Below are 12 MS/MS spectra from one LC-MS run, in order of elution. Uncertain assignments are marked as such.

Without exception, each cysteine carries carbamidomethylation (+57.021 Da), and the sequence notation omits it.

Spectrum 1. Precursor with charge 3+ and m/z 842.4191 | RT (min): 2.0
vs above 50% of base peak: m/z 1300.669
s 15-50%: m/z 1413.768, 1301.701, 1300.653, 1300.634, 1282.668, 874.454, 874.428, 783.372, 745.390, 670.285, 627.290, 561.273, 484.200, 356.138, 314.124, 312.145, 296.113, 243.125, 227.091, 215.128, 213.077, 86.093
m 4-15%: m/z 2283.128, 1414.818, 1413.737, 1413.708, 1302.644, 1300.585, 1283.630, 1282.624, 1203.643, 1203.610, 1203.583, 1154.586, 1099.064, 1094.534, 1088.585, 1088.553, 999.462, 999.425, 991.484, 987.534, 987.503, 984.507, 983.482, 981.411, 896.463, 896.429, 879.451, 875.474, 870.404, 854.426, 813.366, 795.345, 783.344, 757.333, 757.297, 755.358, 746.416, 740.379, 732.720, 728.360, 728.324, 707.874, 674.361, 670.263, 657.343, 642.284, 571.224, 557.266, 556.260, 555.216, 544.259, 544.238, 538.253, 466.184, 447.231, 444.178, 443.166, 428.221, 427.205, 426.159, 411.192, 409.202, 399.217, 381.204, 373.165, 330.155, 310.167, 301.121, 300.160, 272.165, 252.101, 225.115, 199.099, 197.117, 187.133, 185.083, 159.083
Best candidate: ELSPEEQWLLPDTIEAINHYK
Confidence: 99%
PTMs: none; Explained intensity: 27%; Order not fixed by the main ion series: E1-L2, S3-E5, E6-Q7, H19-K21
Marked peaks: y3 (447.231) | y4 (561.273) | y5 (674.361) | y6 (745.390) | y7 (874.454) | y8 (987.534) | y9 (1088.585) | y10 (1203.610) | y11 (1300.653) | y12 (1413.737) | y19 (2283.128) | b5 (556.260) | b7 (813.366) | b8 (999.425) | y4-NH3 (544.259) | y5-NH3 (657.343) | y6-NH3 (728.360) | y11-H2O (1282.624) | y11-NH3 (1283.630) | b4-H2O (409.202) | b5-H2O (538.253) | b7-H2O (795.345) | b9-H2O (1094.534) | int(PEEQW) (670.285) | int(PEEQWL) (783.372) | imm. L/I (86.093)

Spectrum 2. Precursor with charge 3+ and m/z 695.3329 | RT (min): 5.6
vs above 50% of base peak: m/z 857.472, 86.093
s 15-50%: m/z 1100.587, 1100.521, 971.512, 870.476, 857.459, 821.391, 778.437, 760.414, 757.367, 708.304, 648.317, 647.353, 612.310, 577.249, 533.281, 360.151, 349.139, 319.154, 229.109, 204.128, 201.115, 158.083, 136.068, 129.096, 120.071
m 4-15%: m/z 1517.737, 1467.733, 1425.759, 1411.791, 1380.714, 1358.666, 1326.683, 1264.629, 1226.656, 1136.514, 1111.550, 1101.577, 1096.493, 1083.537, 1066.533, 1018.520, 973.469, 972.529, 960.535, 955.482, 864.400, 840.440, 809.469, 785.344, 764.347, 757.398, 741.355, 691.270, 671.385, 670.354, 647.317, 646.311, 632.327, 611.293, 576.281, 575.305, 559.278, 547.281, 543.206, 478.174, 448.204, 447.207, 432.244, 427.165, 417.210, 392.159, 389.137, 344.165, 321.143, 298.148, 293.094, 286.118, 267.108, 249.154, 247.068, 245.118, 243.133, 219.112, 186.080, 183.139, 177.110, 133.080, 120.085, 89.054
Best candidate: NAYLDMLYENPLNTIDGK
Confidence: 65%
Close rivals: NAYLDMLYENPLNTLDGK [20%]
Marked peaks for the leading candidate: y4 (432.244) | y7 (760.414) | y8 (857.472) | y9 (971.512) | y11 2+ (632.327) | b6 (708.304) | b7 (821.391) | y8-NH3 (840.440) | y10-NH3 (1083.537) | b6-NH3 (691.270)

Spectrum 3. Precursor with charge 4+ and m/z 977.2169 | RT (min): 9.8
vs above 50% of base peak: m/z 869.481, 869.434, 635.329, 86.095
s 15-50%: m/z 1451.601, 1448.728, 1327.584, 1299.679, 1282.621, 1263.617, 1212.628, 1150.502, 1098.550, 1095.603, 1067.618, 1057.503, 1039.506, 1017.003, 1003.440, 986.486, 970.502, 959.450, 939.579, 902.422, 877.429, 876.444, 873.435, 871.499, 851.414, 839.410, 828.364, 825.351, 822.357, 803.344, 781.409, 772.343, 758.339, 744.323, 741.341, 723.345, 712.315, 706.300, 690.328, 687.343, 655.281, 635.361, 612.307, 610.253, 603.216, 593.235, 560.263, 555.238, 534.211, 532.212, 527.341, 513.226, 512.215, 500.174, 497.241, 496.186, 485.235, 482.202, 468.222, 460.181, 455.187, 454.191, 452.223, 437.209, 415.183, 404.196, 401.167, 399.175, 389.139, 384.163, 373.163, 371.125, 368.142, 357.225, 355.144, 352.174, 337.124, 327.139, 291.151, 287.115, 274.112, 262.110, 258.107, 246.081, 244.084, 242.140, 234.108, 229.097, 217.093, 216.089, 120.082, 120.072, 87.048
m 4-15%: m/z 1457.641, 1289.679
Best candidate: AGLQDSWMNFIVNNGNLNATNANFSNQTPHGGFNLK
Confidence: 90%
PTMs: none; Explained intensity: 18%; Order not fixed by the main ion series: A1-D5, S6-W7, M8-N9, I11-N18, A19-T20, N21-S25, T28-H30, G31-K36
Marked peaks: y6 (635.361) | y9 (970.502) | y10 (1098.550) | y11 (1212.628) | y16 2+ (873.435) | y18 2+ (959.450) | b5 (485.235) | b7 (758.339) | b9 (1003.440) | b10 (1150.502) | y12-NH3 (1282.621) | y24-H2O 2+ (1263.617) | b6-NH3 (555.238) | imm. L/I (86.095) | imm. F (120.082)

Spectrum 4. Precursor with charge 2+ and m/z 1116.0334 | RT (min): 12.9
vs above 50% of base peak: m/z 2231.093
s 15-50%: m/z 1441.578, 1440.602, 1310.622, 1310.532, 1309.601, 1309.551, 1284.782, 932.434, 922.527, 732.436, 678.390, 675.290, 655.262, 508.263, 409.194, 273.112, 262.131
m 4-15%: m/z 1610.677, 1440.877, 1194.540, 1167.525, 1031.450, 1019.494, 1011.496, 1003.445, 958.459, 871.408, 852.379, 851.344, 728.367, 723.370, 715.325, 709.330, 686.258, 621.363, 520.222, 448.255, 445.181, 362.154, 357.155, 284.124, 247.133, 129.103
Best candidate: SANWSEREAYDMLGIVFDK
Confidence: 90%
PTMs: none; Explained intensity: 20%; Order not fixed by the main ion series: S1-A9, I15-K19
Marked peaks: y5 (621.363) | y6 (678.390) | y8 (922.527) | b9 (1031.450) | b10 (1194.540) | b11 (1309.551) | b12 (1440.602) | b14 (1610.677) | y1-H2O (129.103)

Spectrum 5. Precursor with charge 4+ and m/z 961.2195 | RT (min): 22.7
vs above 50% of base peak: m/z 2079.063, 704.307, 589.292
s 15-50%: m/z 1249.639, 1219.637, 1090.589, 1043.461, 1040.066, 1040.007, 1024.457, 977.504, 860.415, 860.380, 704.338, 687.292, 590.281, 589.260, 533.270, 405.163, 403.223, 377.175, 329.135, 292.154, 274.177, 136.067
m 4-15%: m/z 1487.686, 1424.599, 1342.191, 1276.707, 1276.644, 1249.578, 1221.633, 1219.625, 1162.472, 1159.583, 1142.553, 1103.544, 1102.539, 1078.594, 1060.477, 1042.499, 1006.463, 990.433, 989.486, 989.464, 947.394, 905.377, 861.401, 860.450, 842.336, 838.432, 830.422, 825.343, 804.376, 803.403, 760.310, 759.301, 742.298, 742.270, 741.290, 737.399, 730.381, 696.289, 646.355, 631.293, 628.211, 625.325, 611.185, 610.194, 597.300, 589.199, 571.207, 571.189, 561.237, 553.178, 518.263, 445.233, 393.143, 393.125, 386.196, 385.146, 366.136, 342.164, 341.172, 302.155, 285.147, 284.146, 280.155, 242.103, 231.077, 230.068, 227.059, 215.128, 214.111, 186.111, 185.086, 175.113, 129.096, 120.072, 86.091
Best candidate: EDENTGITSLVVNDYIPSGYKPSLFLEGVDGEEVR
Confidence: 90%
PTMs: none; Explained intensity: 34%; Order not fixed by the main ion series: E1-T5, G6-I7, V12-D14, Y15-I16, P17-F25, V29-D30, G31-E32, E33-R35
Marked peaks: y3 (403.223) | y5 (589.292) | y7 (803.403) | y8 (860.415) | y9 (989.464) | y10 (1102.539) | y19 (2079.063) | y19 2+ (1040.007) | y24 2+ (1342.191) | b5 (589.199) | b7 (759.301) | b8 (860.380) | b9 (947.394) | b10 (1060.477) | b14 (1487.686) | y3-NH3 (386.196) | y6-NH3 (687.292) | b5-H2O (571.207) | b6-H2O (628.211) | b7-H2O (741.290) | b7-NH3 (742.298) | b8-H2O (842.336) | b10-NH3 (1043.461) | int(NDY) (393.143) | int(PSGYK) (533.270)

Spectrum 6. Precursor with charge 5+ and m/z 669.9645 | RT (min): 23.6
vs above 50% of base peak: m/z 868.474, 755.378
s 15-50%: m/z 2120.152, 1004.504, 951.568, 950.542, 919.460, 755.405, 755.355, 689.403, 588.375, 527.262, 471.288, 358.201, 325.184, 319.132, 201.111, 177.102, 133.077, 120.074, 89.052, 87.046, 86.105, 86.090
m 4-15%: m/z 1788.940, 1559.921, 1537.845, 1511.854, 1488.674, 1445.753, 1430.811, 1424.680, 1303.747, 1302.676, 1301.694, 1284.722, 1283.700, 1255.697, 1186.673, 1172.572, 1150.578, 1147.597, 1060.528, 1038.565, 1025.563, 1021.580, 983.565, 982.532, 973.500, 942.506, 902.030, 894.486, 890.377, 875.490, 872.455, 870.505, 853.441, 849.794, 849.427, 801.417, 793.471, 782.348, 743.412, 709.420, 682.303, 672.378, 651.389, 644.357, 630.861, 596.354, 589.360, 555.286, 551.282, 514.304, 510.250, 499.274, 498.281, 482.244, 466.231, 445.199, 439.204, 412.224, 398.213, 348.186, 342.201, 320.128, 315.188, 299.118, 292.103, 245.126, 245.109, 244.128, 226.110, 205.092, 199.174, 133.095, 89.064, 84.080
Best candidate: NRANALDLIGFNFPFIIKPNSAGSSLGVSVVK
Confidence: 90%
PTMs: none; Explained intensity: 24%; Order not fixed by the main ion series: N1-A5, L6-D7, I9-G10, F11-F13, F15-K18, P19-S24, S25-L26, G27-K32
Marked peaks: y6 (588.375) | y14 (1301.694) | y18 2+ (902.030) | y19 2+ (950.542) | b5 (527.262) | b7 (755.378) | b8 (868.474) | b10 (1038.565) | b24 3+ (853.441) | y14-H2O (1283.700) | b4-NH3 (439.204) | b5-NH3 (510.250) | a5 (499.274) | int(GVS) (244.128) | int(LDL) (342.201) | imm. K-NH3 (84.080)

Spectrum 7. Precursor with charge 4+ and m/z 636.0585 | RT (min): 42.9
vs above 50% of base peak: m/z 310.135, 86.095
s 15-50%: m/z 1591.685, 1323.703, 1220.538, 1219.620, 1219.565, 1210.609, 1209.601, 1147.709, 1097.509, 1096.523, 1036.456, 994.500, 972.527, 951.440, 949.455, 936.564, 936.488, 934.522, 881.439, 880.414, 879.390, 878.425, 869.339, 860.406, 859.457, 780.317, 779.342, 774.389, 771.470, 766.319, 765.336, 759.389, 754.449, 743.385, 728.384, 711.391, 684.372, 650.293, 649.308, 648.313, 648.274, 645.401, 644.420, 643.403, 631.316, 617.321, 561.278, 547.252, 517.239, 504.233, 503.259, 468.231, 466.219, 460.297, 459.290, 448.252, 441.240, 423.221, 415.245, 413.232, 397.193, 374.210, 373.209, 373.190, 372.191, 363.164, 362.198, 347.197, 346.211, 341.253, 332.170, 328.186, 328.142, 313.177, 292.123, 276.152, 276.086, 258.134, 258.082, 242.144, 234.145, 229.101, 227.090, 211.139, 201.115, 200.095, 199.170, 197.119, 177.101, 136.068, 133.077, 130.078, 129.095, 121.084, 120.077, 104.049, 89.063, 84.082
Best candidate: KVLCDFDAFLLPETLMSGMPEK
Confidence: 99%
PTMs: only the fixed ones; Explained intensity: 24%; Order not fixed by the main ion series: K1-L3, C4-D7, P12-L15, G18-M19, E21-K22
Marked peaks: y2 (276.152) | y3 (373.209) | y5 (561.278) | y6 (648.313) | y7 (779.342) | y11 (1219.565) | b3 (341.253) | b7 (878.425) | b8 (949.455) | b9 (1096.523) | b10 (1209.601) | y16-NH3 2+ (881.439) | b4-H2O 2+ (242.144) | b6-H2O 2+ (373.190) | b7-H2O (860.406) | b8-H2O 2+ (466.219) | imm. K-NH3 (84.082) | imm. L/I (86.095)

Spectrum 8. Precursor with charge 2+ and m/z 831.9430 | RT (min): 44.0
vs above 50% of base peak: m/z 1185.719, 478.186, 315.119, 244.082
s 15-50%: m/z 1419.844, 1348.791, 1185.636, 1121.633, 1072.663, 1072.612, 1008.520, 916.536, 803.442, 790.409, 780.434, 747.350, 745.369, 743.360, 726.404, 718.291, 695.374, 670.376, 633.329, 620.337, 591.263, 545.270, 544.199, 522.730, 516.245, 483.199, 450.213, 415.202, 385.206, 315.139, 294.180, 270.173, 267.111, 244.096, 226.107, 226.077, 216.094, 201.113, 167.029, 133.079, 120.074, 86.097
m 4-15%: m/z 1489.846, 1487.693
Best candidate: NEAYIGVLIDDLVTK
Confidence: 90%
PTMs: none; Explained intensity: 29%; Order not fixed by the main ion series: N1-E2, G6-V7, I9-K15
Marked peaks: y7 (803.442) | y8 (916.536) | y10 (1072.612) | y11 (1185.719) | y12 (1348.791) | b2 (244.096) | b4 (478.186) | a2 (216.094) | imm. L/I (86.097)

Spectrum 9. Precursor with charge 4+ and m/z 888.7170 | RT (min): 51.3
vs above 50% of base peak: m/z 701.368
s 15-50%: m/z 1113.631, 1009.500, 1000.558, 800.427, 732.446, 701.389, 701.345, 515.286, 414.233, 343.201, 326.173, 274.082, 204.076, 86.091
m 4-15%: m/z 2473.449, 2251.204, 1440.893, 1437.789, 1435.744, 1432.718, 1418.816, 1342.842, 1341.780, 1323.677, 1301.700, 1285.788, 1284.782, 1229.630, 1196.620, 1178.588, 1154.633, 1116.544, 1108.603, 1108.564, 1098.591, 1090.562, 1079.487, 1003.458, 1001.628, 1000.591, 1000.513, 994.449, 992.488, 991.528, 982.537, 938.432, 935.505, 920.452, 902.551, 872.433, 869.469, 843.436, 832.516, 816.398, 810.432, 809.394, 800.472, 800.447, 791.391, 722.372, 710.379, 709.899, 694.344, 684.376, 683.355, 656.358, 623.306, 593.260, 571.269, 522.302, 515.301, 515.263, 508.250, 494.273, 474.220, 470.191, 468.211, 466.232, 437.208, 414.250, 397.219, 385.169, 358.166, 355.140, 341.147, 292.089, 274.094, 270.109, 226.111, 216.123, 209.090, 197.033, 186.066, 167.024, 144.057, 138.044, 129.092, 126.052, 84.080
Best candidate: ESVSVAHVEAVSKLPSKEELMGMLLSVWTAPAR
Confidence: 90%
PTMs: none; Explained intensity: 35%; Order not fixed by the main ion series: E1-A10, S12-K13, L14-L20, G22-M23, L25-S26, A30-R33
Marked peaks: y4 (414.250) | y5 (515.286) | y6 (701.368) | y7 (800.447) | y9 (1000.558) | y10 (1113.631) | y12 (1301.700) | y13 (1432.718) | b10 (1009.500) | b11 (1108.564) | b13 (1323.677) | b21 (2251.204) | y4-NH3 (397.219) | y6-H2O (683.355) | y8-H2O (869.469) | y9-H2O (982.537) | b4-H2O (385.169) | b8-H2O (791.391) | b9-H2O (920.452) | b11-H2O (1090.562) | b14-H2O 2+ (709.899) | b14-NH3 2+ (710.379) | int(SKEE) (474.220) | int(PSKEE) (571.269) | imm. K-NH3 (84.080)

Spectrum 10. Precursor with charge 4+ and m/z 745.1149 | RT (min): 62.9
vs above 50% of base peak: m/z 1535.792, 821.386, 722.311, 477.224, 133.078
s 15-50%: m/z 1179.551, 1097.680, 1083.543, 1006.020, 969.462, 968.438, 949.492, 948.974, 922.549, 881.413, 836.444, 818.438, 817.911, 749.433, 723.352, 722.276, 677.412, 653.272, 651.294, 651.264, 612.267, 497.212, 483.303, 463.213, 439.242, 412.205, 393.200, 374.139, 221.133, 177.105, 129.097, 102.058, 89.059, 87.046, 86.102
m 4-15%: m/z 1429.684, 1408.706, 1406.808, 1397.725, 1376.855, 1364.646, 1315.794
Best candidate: IDKPAAEPDRVVDEVFDLFVAM[Oxidation]GANDK
Confidence: 90%
PTMs: oxidation on M22; Explained intensity: 28%; Order not fixed by the main ion series: I1-E14, F16-D17, M22-K27
Marked peaks: y6 (651.264) | y7 (722.311) | y8 (821.386) | y9 (968.438) | b14 (1535.792) | b15 2+ (817.911) | b17 2+ (948.974) | y11-NH3 (1179.551)

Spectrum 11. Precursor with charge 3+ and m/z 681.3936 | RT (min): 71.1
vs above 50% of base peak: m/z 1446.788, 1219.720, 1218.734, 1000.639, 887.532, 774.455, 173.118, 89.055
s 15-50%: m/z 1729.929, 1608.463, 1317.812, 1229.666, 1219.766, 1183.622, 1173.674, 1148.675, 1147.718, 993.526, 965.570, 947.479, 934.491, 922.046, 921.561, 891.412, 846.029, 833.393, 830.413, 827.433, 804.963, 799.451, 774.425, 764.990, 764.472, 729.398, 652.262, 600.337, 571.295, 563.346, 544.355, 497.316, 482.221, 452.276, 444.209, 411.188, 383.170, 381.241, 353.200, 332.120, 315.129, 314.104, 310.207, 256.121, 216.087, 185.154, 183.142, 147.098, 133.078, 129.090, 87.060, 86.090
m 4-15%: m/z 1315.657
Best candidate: SLNEAPIVAFILPNLFKR
Confidence: 90%
PTMs: none; Explained intensity: 25%; Order not fixed by the main ion series: S1-E4, P6-I7, P13-R18
Marked peaks: y6 (774.455) | y7 (887.532) | y8 (1000.639) | y9 (1147.718) | y10 (1218.734) | y11 (1317.812) | y13 2+ (764.472) | b4 (444.209) | int(NEA) (315.129)

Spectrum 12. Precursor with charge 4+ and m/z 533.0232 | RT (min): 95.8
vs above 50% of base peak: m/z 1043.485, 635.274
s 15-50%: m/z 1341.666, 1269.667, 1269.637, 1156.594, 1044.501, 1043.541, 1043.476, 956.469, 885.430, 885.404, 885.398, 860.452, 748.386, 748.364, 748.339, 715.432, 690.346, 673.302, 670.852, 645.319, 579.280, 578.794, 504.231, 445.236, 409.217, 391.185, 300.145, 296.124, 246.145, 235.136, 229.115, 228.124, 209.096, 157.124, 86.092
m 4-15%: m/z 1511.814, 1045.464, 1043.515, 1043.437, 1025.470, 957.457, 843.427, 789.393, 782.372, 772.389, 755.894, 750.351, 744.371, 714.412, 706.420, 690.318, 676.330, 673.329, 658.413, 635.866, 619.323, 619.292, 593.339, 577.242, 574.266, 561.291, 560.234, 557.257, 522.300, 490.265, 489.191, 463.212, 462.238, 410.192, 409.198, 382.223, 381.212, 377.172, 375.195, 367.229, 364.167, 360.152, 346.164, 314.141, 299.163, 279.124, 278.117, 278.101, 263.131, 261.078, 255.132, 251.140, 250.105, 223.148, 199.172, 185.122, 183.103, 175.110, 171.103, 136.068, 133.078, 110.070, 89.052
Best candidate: LNYVEAVALISAHIMEEAR
Confidence: 99%
PTMs: none; Explained intensity: 36%; Order not fixed by the main ion series: L1-V4, E17-R19
Marked peaks: y3 (375.195) | y4 (504.231) | y5 (635.274) | y6 (748.364) | y7 (885.430) | y8 (956.469) | y9 (1043.485) | y10 (1156.594) | y10 2+ (578.794) | y11 (1269.667) | y12 2+ (670.852) | y14 2+ (755.894) | b4 (490.265) | b6 (690.346) | b8 (860.452) | y9-H2O (1025.470) | b6-NH3 (673.329) | b7-NH3 (772.389) | b8-NH3 (843.427) | int(ISAH) (409.217) | imm. H (110.070)

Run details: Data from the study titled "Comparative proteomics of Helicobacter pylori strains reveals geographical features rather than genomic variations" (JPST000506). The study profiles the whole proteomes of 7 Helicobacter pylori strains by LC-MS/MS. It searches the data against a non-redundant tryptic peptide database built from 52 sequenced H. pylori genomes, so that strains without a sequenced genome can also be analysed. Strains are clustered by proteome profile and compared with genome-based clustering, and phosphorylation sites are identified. The sample: organism: Helicobacter pylori. Digestion protease: trypsin.